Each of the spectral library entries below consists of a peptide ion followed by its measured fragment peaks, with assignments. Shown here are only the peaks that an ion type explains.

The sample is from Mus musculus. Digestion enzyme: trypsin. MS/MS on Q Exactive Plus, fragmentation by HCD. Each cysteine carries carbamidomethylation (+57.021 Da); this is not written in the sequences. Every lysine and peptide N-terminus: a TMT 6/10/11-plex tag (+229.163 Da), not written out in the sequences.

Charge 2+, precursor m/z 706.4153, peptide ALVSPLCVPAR
mz:230.169 ab:100 = tag ion
mz:301.206 ab:89 = b1
mz:414.289 ab:66 = b2
mz:175.118 ab:57 = y1
mz:600.389 ab:48 = b4
mz:513.357 ab:47 = b3
mz:326.180 ab:47 = y3-NH3
mz:273.211 ab:40 = a1
mz:343.207 ab:31 = y3
mz:899.470 ab:30 = y8
mz:812.441 ab:28 = y7
mz:998.537 ab:26 = y9
mz:386.294 ab:24 = a2
mz:1111.622 ab:23 = y10
mz:810.525 ab:20 = b6
mz:970.553 ab:19 = b7
mz:133.042 ab:17 = C(cam) immonium
mz:371.172 ab:15 = int(PLC)
mz:169.096 ab:14 = int(PA)
mz:280.164 ab:12 = int(SPL-H2O)
mz:485.363 ab:8 = a3
mz:582.379 ab:8 = b4-H2O
mz:158.092 ab:8 = y1-NH3
mz:229.128 ab:7 = y2-NH3
mz:470.240 ab:7 = int(PLCV)
mz:141.102 ab:7 = int(PA-CO)
mz:442.275 ab:7 = y4
mz:211.143 ab:7 = int(PL)
mz:458.205 ab:6 = int(SPLC)
mz:942.559 ab:6 = a7
mz:298.175 ab:6 = int(SPL)
mz:1069.619 ab:3 = b8
mz:112.087 ab:3 = R-NH3 immonium
mz:183.149 ab:3 = int(PL-CO)
mz:425.248 ab:3 = y4-NH3
Posterior probability: 0.99

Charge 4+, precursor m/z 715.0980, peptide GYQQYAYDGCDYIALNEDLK
mz:136.076 ab:100 = Y immonium
mz:376.275 ab:62 = y1
mz:230.170 ab:59 = tag ion
mz:706.371 ab:40 = b4
mz:489.359 ab:28 = y2
mz:578.312 ab:22 = b3
mz:450.254 ab:17 = b2
mz:604.386 ab:15 = y3
mz:940.470 ab:13 = b6
mz:102.055 ab:11 = E immonium
mz:847.472 ab:11 = y5
mz:869.434 ab:11 = b5
mz:101.071 ab:9 = Q immonium
mz:733.427 ab:8 = y4
mz:333.086 ab:8 = int(DGC)
mz:1031.592 ab:8 = y7
mz:287.191 ab:7 = b1
mz:358.211 ab:6 = y4-H2O++
mz:448.112 ab:5 = int(DGCD)
Posterior probability: 0.99

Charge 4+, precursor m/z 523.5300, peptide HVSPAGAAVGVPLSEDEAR
mz:425.240 ab:100 = b7++
mz:389.722 ab:80 = b6++
mz:230.169 ab:78 = tag ion
mz:175.118 ab:49 = y1
mz:460.759 ab:47 = b8++
mz:706.296 ab:46 = y6
mz:183.148 ab:44 = int(PL-CO)
mz:553.327 ab:34 = b3
mz:110.071 ab:31 = H immonium
mz:916.432 ab:29 = y8
mz:246.154 ab:20 = y2
mz:819.379 ab:18 = y7
mz:375.197 ab:17 = y3
mz:361.211 ab:15 = b5++
mz:211.143 ab:13 = int(PL)
mz:226.117 ab:13 = int(PAG)
mz:466.295 ab:12 = b2
mz:277.167 ab:12 = b3++
mz:367.227 ab:11 = b1
mz:158.092 ab:11 = y1-NH3
mz:325.693 ab:10 = b4++
mz:102.055 ab:10 = E immonium
mz:849.472 ab:9 = b7
mz:920.515 ab:8 = b8
mz:143.117 ab:8 = int(AV-CO)
mz:778.437 ab:8 = b6
mz:458.721 ab:7 = y8++
mz:171.112 ab:7 = int(AV)
mz:490.222 ab:6 = y4
mz:535.317 ab:6 = b3-H2O
mz:201.122 ab:6 = int(LS)
mz:112.087 ab:6 = R-NH3 immonium
mz:217.081 ab:6 = int(SE)
Posterior probability: 0.99

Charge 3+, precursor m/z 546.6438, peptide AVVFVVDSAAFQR
mz:646.410 ab:100 = b4
mz:499.342 ab:86 = b3
mz:175.118 ab:73 = y1
mz:120.081 ab:69 = F immonium
mz:400.274 ab:42 = b2
mz:794.375 ab:35 = y7
mz:745.477 ab:35 = b5
mz:679.349 ab:33 = y6
mz:230.169 ab:30 = tag ion
mz:521.281 ab:26 = y4
mz:301.206 ab:17 = b1
mz:158.092 ab:17 = y1-NH3
mz:592.318 ab:14 = y5
mz:450.244 ab:13 = y3
mz:893.443 ab:13 = y8
mz:618.415 ab:10 = a4
mz:286.151 ab:10 = y2-NH3
mz:256.092 ab:8 = int(DSA-H2O)
mz:471.348 ab:7 = a3
mz:112.087 ab:7 = R-NH3 immonium
mz:372.279 ab:6 = a2
mz:215.102 ab:6 = int(VD)
mz:433.214 ab:6 = y3-NH3
mz:276.133 ab:6 = int(FQ)
mz:345.140 ab:5 = int(DSAA)
mz:171.149 ab:5 = int(VV-CO)
mz:303.176 ab:5 = y2
mz:373.169 ab:5 = int(VDSA)
mz:776.367 ab:5 = y7-H2O
mz:274.102 ab:4 = int(DSA)
mz:187.107 ab:4 = int(VD-CO)
mz:230.113 ab:4 = int(SAA)
mz:717.484 ab:4 = a5
mz:199.143 ab:4 = int(VV)
Posterior probability: 0.99

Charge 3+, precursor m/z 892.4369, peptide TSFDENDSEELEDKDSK
mz:230.169 ab:100 = tag ion
mz:468.298 ab:64 = y4++
mz:463.305 ab:62 = y2
mz:680.341 ab:35 = b4
mz:1038.450 ab:26 = b7
mz:819.431 ab:23 = y10++
mz:886.768 ab:20 = precursor-NH3+++
mz:331.216 ab:19 = b1
mz:376.273 ab:16 = y1
mz:1107.003 ab:14 = b15++
mz:418.248 ab:12 = b2
mz:998.483 ab:11 = y13++
mz:578.332 ab:11 = y3
mz:646.872 ab:11 = y7++
mz:303.221 ab:10 = a1
mz:525.811 ab:9 = y5++
mz:1740.717 ab:8 = b13
mz:809.383 ab:8 = b5
mz:473.291 ab:8 = int(DK)
mz:886.436 ab:7 = precursor-H2O+++
mz:537.320 ab:6 = a3
mz:935.583 ab:6 = y4
mz:565.316 ab:6 = b3
mz:711.394 ab:6 = y8++
mz:1383.565 ab:5 = b10
mz:923.429 ab:5 = b6
mz:1254.526 ab:5 = b9
mz:120.081 ab:4 = F immonium
mz:1173.042 ab:4 = y16++
mz:1179.655 ab:4 = y6
mz:1055.997 ab:4 = y14++
Posterior probability: 0.99